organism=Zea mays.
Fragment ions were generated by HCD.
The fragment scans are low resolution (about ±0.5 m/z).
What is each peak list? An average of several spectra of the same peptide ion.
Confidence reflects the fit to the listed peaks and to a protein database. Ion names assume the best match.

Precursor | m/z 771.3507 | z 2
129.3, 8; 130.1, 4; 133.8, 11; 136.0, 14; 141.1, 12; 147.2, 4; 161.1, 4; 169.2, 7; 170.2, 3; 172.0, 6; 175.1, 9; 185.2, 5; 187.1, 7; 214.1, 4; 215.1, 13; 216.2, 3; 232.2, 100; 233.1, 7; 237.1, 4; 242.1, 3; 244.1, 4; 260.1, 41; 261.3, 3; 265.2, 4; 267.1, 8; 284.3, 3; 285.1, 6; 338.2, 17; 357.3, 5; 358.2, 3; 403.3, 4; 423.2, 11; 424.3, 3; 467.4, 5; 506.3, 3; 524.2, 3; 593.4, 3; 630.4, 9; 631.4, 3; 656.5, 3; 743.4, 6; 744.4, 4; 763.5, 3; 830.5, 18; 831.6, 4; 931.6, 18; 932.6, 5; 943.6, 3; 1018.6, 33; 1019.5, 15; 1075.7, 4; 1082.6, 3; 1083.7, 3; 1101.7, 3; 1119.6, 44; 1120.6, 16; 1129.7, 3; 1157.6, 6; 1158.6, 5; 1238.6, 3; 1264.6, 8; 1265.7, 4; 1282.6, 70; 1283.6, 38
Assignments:
* 175.1 = y1+
* 338.2 = y2+
* 467.4 = y3+
* 630.4 = y4+
* 743.4 = y5+
* 830.5 = y6+
* 931.6 = y7+
* 1018.6 = y8+
* 1119.6 = y9+
* 1282.6 = y10+
* 260.1 = b2+
* 423.2 = b3+
* 524.2 = b4+
* 1264.6 = y10-H2O+
* 242.1 = b2-H2O+
* 506.3 = b4-H2O+
* 593.4 = b5-H2O+
* 232.2 = a2+
* 136.0 = immonium Y
* 424.3 = b3+ iso1
* 631.4 = y4+ iso1
* 831.6 = y6+ iso1
* 932.6 = y7+ iso1
* 1019.5 = y8+ iso1
* 1120.6 = y9+ iso1
* 1265.7 = y10-H2O+ iso1
* 1283.6 = y10+ iso1
Shortlist: {"C[+57.0215]VYTSTSLYEYR": "99%"}
PTMs: carbamidomethylation on C1
Theoretical neutral mass: 1540.6868 Da
Intensity explained: 73%
Cleavages seen: 10 of 11